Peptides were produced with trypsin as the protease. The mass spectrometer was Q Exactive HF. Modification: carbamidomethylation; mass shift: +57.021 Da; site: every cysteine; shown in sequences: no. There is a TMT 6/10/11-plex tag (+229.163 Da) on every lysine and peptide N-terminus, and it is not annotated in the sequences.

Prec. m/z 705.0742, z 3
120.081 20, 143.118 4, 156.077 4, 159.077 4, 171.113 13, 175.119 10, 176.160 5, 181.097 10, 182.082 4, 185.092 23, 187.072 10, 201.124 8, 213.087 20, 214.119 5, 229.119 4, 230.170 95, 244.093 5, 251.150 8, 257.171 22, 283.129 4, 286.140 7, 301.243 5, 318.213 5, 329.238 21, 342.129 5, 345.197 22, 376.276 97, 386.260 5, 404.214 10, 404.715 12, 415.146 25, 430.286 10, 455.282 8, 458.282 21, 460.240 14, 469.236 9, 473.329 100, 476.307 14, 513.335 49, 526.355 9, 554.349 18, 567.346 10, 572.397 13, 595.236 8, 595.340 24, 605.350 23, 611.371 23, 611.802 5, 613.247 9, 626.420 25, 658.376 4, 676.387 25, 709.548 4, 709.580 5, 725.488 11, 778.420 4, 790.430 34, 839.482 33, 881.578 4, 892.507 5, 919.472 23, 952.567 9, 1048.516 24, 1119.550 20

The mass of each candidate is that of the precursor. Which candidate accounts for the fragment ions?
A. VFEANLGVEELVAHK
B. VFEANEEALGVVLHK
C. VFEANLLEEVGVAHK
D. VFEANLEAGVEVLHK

B; VFEANEEALGVVLHK. Matched fragment ions of the b and y series: 8 for A, 14 for B, 8 for C and 10 for D.

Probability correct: 0.99
Peak identities: F immonium (120.081), cleaved tag (230.170), y2^2+ (257.171), a1 (301.243), b1 (329.238), y1 (376.276), b2 (476.307), y2 (513.335), b3 (605.350), y3 (626.420), b4-H2O (658.376), b4 (676.387), y4 (725.488), b5 (790.430), y6 (881.578), b6 (919.472), b7 (1048.516), b8 (1119.550)